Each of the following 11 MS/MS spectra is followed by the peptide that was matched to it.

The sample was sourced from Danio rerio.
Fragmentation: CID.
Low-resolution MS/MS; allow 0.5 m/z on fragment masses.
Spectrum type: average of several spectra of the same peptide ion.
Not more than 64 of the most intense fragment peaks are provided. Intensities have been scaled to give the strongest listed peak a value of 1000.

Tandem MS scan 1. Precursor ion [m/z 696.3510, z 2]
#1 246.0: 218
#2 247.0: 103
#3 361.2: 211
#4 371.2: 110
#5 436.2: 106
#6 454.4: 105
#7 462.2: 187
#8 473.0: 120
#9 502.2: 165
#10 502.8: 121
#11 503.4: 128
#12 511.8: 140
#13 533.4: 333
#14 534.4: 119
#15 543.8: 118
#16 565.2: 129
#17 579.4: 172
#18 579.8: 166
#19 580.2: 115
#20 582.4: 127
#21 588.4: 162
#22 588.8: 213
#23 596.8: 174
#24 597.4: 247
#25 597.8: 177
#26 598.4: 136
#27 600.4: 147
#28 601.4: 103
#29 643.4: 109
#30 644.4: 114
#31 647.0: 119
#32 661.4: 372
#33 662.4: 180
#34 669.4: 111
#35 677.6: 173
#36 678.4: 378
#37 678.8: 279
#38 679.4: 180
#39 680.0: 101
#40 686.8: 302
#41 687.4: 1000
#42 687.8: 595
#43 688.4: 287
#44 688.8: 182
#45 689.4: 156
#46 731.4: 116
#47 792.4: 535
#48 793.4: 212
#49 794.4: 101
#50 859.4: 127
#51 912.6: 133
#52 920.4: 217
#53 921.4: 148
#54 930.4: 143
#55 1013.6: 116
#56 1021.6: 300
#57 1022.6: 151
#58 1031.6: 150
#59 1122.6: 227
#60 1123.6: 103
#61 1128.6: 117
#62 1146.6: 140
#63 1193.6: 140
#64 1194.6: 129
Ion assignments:
246.0,y2 +AR
361.2,y3 +D
462.2,y4 +T
533.4,y5 +A
661.4,y6 +Q
792.4,y7 +M
920.4,y8 +Q
1021.6,y9 +T
1122.6,y10 +T
1193.6,y11 +A
597.4,y11++
647.0,y12++ +V
371.2,b4
600.4,b6 +TQ
731.4,b7 +M
859.4,b8 +Q
930.4,b9 +A
1031.6,b10 +T
1146.6,b11 +D
454.4,b5-H2O
582.4,b6-H2O
1013.6,b10-H2O
1128.6,b11-H2O
687.4,precursor-H2O++
534.4,y5 isotope
662.4,y6 isotope
793.4,y7 isotope
921.4,y8 isotope
1022.6,y9 isotope
1123.6,y10 isotope
1194.6,y11 isotope
Hits:
#1 VVATTQMQATDAR, 99%
Molecular formula: C56H98N18O21S

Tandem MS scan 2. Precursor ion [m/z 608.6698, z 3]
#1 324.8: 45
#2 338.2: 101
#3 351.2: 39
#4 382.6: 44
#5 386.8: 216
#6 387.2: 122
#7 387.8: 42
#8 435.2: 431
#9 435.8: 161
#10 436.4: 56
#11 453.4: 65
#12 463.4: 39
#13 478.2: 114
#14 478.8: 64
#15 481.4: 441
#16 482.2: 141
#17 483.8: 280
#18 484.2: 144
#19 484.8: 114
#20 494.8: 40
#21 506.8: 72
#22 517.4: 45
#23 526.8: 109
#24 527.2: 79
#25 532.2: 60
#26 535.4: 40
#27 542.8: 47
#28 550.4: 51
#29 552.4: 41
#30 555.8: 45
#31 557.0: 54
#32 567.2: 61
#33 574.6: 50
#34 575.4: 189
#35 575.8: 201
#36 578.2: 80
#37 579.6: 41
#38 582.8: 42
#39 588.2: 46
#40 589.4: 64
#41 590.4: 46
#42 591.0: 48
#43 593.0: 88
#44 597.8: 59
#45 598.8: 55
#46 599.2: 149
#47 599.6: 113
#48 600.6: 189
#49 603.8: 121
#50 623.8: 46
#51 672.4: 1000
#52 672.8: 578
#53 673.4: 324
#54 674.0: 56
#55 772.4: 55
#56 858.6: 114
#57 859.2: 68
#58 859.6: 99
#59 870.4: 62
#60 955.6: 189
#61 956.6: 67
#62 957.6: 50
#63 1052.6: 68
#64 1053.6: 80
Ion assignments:
858.6,y8
955.6,y9 +P
478.2,y9++
1052.6,y10 +P
526.8,y10++
575.8,y11++ +P
672.4,y13++ +PP
481.4,b5
578.2,b6 +P
338.2,b7++ +P
772.4,b8 +P
386.8,b8++
435.2,b9++ +P
483.8,b10++ +P
463.4,b5-H2O
482.2,b5 isotope
956.6,y9 isotope
Hits:
#1 RPGGIPPPPPPPSSAIMR, 90%
Molecular formula: C82H134N24O21S

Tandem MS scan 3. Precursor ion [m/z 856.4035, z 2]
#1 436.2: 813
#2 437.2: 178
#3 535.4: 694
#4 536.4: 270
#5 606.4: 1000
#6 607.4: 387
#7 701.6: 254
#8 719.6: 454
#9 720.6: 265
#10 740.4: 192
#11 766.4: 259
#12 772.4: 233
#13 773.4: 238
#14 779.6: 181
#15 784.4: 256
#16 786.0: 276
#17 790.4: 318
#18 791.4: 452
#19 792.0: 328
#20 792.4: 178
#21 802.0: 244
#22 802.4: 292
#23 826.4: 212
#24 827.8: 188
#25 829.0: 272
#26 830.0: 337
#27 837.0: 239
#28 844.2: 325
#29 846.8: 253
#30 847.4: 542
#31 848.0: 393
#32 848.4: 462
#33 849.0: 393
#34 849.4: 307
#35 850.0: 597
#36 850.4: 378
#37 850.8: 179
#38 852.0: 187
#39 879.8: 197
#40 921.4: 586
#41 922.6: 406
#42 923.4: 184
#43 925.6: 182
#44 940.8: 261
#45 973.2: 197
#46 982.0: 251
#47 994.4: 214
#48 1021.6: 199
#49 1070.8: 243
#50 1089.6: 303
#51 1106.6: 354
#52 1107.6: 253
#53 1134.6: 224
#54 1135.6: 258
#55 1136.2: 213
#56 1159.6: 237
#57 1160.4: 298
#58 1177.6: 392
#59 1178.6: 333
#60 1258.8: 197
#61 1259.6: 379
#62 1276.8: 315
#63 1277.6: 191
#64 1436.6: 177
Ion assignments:
436.2,y3 +C[+57.0215]TR
535.4,y4 +V
606.4,y5 +A
719.6,y6 +L
790.4,y7 +A
921.4,y8 +M
1134.6,y10 +NV
740.4,y13++ +MDV
791.4,b7
1106.6,b10 +MAL
1177.6,b11 +A
1276.8,b12 +V
1436.6,b13 +C[+57.0215]
1159.6,b11-H2O
1258.8,b12-H2O
773.4,b7-H2O or y7-NH3
847.4,precursor-H2O++
437.2,y3 isotope
536.4,y4 isotope
607.4,y5 isotope
720.6,y6 isotope
922.6,y8 isotope
1107.6,b10 isotope
1178.6,b11 isotope
Hits:
#1 TMMDVNVMALAVC[+57.0215]TR, 99%
Molecular formula: C69H122N20O22S4

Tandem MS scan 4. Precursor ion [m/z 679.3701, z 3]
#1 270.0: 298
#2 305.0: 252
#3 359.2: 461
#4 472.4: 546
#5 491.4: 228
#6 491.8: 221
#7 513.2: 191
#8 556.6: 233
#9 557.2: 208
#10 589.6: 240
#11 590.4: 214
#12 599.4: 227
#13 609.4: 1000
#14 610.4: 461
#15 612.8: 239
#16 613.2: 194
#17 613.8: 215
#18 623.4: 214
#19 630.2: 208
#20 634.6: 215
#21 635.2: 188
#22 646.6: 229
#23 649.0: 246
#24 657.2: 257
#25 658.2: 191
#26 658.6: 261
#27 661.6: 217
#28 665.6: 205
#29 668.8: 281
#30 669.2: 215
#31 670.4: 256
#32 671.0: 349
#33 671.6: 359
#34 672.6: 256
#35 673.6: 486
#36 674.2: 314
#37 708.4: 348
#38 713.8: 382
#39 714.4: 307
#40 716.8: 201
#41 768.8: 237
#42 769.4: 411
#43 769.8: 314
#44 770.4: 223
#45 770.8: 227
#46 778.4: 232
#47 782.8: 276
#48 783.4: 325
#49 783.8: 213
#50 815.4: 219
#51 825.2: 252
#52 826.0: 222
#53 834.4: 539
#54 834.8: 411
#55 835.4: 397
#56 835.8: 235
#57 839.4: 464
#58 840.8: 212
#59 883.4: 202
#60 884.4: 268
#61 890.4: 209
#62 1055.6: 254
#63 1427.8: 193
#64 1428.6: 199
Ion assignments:
359.2,y3 +SPR
472.4,y4 +L
609.4,y5 +H
708.4,y6 +V
491.4,y9++ +AAM
612.8,y11++ +KD
670.4,y12++ +D
713.8,y13++ +S
834.4,y15++ +IQ
884.4,y16++ +V
646.6,y18+++ +GL
270.0,b3 +VGL
1055.6,b10
599.4,b12++ +AA
1427.8,b14 +MV
783.4,b15++ +H
839.4,y7 or b16++
673.6,precursor-H2O+++
Hits:
#1 VGLVIQSDKDAAMVHLSPR, 99%
Molecular formula: C88H150N26O27S

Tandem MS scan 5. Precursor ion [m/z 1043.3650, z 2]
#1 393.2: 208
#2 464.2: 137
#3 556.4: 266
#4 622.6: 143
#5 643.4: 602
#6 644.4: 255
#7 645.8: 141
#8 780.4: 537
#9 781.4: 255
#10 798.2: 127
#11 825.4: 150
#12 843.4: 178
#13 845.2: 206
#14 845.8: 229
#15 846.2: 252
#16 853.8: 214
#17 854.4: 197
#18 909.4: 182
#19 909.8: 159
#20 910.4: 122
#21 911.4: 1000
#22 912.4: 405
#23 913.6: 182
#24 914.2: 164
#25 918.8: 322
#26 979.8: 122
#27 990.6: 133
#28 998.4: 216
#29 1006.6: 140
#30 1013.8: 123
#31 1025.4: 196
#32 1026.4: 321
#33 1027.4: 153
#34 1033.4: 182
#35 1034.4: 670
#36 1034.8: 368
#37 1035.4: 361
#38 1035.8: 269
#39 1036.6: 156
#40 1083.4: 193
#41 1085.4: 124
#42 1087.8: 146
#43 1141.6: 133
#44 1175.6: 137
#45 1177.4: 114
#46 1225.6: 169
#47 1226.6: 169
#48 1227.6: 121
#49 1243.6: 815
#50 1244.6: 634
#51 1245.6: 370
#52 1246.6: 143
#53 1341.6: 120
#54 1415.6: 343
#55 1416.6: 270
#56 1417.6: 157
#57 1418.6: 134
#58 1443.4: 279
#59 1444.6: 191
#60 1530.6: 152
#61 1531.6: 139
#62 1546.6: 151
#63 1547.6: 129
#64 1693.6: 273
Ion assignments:
393.2,y3 +MSR
556.4,y4 +Y
643.4,y5 +S
780.4,y6 +H
911.4,y7 +M
1026.4,y8 +D
1083.4,y9 +G
1243.6,y10 +C[+57.0215]
622.6,y10++
1415.6,y12 +GD
1546.6,y13 +M
853.8,y14++ +C[+57.0215]
918.8,y15++ +E
843.4,b7
1443.4,b12
1530.6,b13 +S
1693.6,b14 +Y
1225.6,y10-H2O
1341.6,y11-NH3
825.4,b7-H2O
1034.4,precursor-H2O++
644.4,y5 isotope
781.4,y6 isotope
912.4,y7 isotope
1027.4,y8 isotope
1244.6,y10 isotope
1416.6,y12 isotope
1444.6,b12 isotope
1531.6,b13 isotope
1547.6,y13 isotope
Hits:
#1 SYEC[+57.0215]MGDC[+57.0215]GDMHSYMSR, 99%
Molecular formula: C81H120N24O31S5

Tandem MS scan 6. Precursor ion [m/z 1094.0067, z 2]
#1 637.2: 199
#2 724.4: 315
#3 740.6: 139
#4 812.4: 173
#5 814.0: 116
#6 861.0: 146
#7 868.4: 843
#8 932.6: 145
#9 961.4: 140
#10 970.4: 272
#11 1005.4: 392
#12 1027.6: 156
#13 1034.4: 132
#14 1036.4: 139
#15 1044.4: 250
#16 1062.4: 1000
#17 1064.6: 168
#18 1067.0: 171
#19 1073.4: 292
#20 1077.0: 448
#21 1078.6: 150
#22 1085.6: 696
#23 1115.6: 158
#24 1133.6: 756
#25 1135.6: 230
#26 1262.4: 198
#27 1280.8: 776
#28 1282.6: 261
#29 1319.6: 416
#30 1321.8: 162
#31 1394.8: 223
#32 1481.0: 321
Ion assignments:
637.2,y7
724.4,y8 +S
868.4,y10 +GS
1005.4,y11 +H
1062.4,y12 +G
1133.6,y13 +A
1280.8,y14 +F
1481.0,y16 +SI
970.4,y22++
1319.6,b14
1044.4,y12-H2O
1115.6,y13-H2O
932.6,y21-H2O++
1036.4,b11-H2O
Hits:
#1 TFGSGLGSSIFAGHGSSGSSGSSR, 90%
Molecular formula: C90H139N29O35

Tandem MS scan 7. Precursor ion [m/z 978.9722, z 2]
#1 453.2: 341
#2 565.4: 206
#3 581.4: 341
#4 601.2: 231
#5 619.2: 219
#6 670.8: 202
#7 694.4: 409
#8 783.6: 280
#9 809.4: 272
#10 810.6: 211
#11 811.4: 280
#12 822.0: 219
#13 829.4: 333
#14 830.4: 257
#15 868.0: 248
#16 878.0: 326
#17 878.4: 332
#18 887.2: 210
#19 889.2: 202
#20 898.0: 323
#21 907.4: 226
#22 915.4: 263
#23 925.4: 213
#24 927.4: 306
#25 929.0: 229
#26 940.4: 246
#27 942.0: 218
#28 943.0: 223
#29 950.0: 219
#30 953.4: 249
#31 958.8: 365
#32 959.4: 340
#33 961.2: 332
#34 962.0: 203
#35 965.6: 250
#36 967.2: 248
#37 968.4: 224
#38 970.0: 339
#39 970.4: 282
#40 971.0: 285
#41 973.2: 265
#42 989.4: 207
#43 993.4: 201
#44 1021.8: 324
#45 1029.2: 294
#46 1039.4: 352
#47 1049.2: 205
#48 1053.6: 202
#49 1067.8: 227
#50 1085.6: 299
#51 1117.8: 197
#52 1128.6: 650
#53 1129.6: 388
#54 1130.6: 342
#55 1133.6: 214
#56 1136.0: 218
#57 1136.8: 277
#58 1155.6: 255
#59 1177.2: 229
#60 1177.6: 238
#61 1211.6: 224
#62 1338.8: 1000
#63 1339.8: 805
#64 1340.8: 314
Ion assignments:
453.2,y3 +FMR
581.4,y5 +GA
694.4,y6 +L
809.4,y7 +D
1128.6,y10 +FGD
1338.8,y12 +PI
878.4,y16++
619.2,b6
829.4,b8 +PI
907.4,y8-NH3
601.2,b6-H2O
811.4,b8-H2O
970.0,precursor-H2O++
1129.6,y10 isotope
1339.8,y12 isotope
Hits:
#1 TTLTSDPIFGDDLGAFMR, 90%
Molecular formula: C86H133N21O29S

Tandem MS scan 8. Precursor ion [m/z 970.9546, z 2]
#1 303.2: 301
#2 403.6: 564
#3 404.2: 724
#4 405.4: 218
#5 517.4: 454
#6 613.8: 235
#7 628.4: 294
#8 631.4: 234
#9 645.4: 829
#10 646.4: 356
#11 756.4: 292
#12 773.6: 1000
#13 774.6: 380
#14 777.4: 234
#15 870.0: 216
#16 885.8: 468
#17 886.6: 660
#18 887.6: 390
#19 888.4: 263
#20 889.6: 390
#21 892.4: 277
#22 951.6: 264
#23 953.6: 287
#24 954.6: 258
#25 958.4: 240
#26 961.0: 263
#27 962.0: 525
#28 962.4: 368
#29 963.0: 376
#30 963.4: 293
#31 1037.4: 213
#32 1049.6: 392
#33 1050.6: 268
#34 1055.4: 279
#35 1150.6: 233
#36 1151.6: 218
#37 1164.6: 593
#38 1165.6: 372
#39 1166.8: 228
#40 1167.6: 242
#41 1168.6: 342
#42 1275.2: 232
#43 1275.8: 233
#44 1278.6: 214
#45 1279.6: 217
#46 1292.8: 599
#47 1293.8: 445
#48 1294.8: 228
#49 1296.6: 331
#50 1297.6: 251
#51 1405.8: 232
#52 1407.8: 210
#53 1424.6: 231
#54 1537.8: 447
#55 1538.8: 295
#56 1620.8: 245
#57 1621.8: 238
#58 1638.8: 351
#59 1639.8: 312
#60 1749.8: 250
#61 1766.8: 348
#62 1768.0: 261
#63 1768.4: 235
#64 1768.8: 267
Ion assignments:
303.2,y3 +GAR
404.2,y4 +T
517.4,y5 +I
645.4,y6 +Q
773.6,y7 +Q
886.6,y8 +L
1049.6,y9 +Y
1164.6,y10 +D
1292.8,y11 +Q
1405.8,y12 +I
870.0,y15++ +MDS
777.4,b7
892.4,b8 +D
1055.4,b9 +Y
1168.6,b10 +L
1296.6,b11 +Q
1424.6,b12 +Q
1537.8,b13 +I
1638.8,b14 +T
1766.8,b16 +GA
628.4,y6-NH3
756.4,y7-NH3
631.4,b6-H2O
1037.4,b9-H2O
1150.6,b10-H2O
1278.6,b11-H2O
1279.6,b11-NH3
1620.8,b14-H2O
1749.8,b16-NH3
962.0,precursor-H2O++
405.4,y4 isotope
646.4,y6 isotope
774.6,y7 isotope
887.6,y8 isotope
1050.6,y9 isotope
1165.6,y10 isotope
1293.8,y11 isotope
1297.6,b11 isotope
1538.8,b13 isotope
1639.8,b14 isotope
1768.0,b16 isotope
Hits:
#1 SDMDSIQDYLQQITGAR, 99%
Molecular formula: C80H129N23O31S

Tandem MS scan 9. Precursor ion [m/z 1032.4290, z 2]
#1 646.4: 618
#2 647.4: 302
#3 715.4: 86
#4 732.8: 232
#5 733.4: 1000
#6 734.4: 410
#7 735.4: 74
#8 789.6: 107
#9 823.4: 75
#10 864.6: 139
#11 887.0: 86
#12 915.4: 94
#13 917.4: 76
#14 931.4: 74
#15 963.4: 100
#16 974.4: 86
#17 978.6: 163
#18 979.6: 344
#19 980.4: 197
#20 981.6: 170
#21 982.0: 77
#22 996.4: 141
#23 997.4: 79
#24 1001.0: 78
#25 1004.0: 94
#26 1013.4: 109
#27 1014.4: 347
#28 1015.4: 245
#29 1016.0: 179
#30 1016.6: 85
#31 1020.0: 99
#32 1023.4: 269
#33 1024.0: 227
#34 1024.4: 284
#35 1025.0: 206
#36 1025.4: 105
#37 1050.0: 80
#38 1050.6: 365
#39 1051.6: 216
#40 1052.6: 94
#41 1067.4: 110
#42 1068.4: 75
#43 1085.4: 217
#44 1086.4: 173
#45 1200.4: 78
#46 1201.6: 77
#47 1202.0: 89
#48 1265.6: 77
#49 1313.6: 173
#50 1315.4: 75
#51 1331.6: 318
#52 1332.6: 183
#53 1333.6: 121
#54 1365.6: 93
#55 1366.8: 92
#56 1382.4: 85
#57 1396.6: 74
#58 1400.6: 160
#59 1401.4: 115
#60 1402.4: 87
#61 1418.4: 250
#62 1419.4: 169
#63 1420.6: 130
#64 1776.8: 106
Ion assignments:
646.4,y5
733.4,y6 +S
864.6,y7 +M
979.6,y8 +D
1050.6,y9 +A
915.4,b7
1014.4,b8 +V
1085.4,b9 +A
1200.4,b10 +D
1331.6,b11 +M
1418.4,b12 +S
715.4,y6-H2O
996.4,b8-H2O
1067.4,b9-H2O
1400.6,b12-H2O
1023.4,precursor-H2O++
647.4,y5 isotope
734.4,y6 isotope
980.4,y8 isotope
1015.4,b8 isotope
1051.6,y9 isotope
1086.4,b9 isotope
1332.6,b11 isotope
1401.4,b12-H2O isotope
1419.4,b12 isotope
Hits:
#1 [+42.0106]-SYEC[+57.0215]MSDVADMSPFLNR, 90%
Molecular formula: C86H130N22O31S3

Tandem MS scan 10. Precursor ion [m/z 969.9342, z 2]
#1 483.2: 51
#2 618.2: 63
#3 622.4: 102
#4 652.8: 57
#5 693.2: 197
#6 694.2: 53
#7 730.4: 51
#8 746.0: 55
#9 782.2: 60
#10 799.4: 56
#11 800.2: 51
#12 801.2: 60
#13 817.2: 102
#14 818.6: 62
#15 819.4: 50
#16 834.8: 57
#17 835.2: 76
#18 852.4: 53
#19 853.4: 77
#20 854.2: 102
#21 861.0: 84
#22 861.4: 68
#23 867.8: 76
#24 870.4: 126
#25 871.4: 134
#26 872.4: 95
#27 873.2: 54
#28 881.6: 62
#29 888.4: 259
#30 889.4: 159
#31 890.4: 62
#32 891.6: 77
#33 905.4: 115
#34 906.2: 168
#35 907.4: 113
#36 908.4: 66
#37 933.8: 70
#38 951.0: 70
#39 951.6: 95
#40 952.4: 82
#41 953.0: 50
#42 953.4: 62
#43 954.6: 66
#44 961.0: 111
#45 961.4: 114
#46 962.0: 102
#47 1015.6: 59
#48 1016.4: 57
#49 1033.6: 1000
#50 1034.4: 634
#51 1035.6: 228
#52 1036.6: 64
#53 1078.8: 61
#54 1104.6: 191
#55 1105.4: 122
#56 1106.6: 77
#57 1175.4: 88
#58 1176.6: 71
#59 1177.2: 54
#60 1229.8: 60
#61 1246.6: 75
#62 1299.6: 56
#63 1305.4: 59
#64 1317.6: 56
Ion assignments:
622.4,y6
693.2,y7 +A
1033.6,y10 +PGW
1104.6,y11 +A
1175.4,y12 +A
861.0,y17++
906.2,b9
1246.6,b12 +PGW
1317.6,b13 +A
618.2,b6-H2O
817.2,b8-H2O
888.4,b9-H2O
1299.6,b13-H2O
961.0,precursor-H2O++
694.2,y7 isotope
1034.4,y10 isotope
1105.4,y11 isotope
1176.6,y12 isotope
Hits:
#1 SMTTSQQAAPGWASSDASR, 90%
Molecular formula: C78H123N25O31S

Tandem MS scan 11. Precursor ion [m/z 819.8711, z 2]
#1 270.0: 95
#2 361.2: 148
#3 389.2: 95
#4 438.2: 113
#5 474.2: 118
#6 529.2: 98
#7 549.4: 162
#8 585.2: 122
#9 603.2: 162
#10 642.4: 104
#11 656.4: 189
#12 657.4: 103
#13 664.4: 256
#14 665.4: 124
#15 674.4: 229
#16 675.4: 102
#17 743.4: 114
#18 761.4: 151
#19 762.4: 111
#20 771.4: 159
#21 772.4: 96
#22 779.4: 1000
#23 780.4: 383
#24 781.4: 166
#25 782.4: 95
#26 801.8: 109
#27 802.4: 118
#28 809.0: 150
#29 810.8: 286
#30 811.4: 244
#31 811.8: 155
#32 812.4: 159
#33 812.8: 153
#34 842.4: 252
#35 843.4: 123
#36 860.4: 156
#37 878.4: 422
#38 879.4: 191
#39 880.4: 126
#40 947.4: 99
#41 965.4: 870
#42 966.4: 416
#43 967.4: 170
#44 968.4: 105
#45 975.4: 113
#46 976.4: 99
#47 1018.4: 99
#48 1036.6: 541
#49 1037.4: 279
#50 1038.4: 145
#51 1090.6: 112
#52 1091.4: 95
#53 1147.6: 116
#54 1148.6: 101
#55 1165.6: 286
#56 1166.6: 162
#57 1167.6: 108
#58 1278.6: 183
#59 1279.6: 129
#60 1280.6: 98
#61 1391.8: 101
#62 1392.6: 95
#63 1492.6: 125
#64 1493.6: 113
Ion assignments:
389.2,y3 +IEK
549.4,y4 +C[+57.0215]
664.4,y5 +D
779.4,y6 +D
878.4,y7 +V
965.4,y8 +S
1036.6,y9 +A
1165.6,y10 +E
1278.6,y11 +L
1391.8,y12 +I
361.2,b3 +SC[+57.0215]I
474.2,b4 +L
603.2,b5 +E
674.4,b6 +A
761.4,b7 +S
860.4,b8 +V
975.4,b9 +D
1090.6,b10 +D
1492.6,b13 +C[+57.0215]IE
1147.6,y10-H2O
585.2,b5-H2O
656.4,b6-H2O
743.4,b7-H2O
842.4,b8-H2O
810.8,precursor-H2O++
657.4,b6-H2O isotope
665.4,y5 isotope
675.4,b6 isotope
780.4,y6 isotope
843.4,b8-H2O isotope
879.4,y7 isotope
966.4,y8 isotope
1037.4,y9 isotope
1091.4,b10 isotope
1148.6,y10-H2O isotope
1166.6,y10 isotope
1279.6,y11 isotope
1493.6,b13 isotope
Hits:
#1 SC[+57.0215]ILEASVDDC[+57.0215]IEK, 99%
Molecular formula: C66H111N17O27S2